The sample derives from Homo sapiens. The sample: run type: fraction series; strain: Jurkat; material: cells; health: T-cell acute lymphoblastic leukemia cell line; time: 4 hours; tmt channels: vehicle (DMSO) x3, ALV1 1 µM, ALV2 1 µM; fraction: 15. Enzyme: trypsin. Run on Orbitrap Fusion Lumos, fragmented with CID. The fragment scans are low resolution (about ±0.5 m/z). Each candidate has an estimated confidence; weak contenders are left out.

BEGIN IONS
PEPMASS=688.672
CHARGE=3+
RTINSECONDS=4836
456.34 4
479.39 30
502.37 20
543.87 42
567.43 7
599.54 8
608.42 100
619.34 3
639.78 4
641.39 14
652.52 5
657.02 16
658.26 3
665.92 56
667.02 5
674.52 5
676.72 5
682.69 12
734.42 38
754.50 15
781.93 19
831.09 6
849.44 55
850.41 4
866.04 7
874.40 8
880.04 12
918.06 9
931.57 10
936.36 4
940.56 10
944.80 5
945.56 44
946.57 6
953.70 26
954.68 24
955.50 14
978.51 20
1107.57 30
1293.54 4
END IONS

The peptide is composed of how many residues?
A total of 15 residues.

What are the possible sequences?
[+229.1629]-SSSQDDEEWLRPVMR
Estimated probability: 99%
Competing matches: none found

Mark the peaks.
y7²⁺ 479.39; y4 502.37; y8²⁺ 543.87; y9-H2O²⁺ 599.54; y9²⁺ 608.42; b4 619.34; y5-NH3 641.39; y10-H2O²⁺ 657.02; y10²⁺ 665.92; precursor-H2O³⁺ 682.69; b5 734.42; y6-NH3 754.50; b11²⁺ 781.93; y13²⁺ 831.09; b6 849.44; b6 13C 850.41; y14²⁺ 874.40; b13²⁺ 880.04; y7-NH3 940.56; b14²⁺ 945.56; b7 978.51; b8 1107.57; b9 1293.54

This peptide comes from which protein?
SWI/SNF complex subunit SMARCC1 (SMARCC1, Q92922), residues 210 to 224.

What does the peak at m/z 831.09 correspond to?
m/z 831.09 is identified as y13²⁺, representing the last 13 residues (SQDDEEWLRPVMR), charge 2+.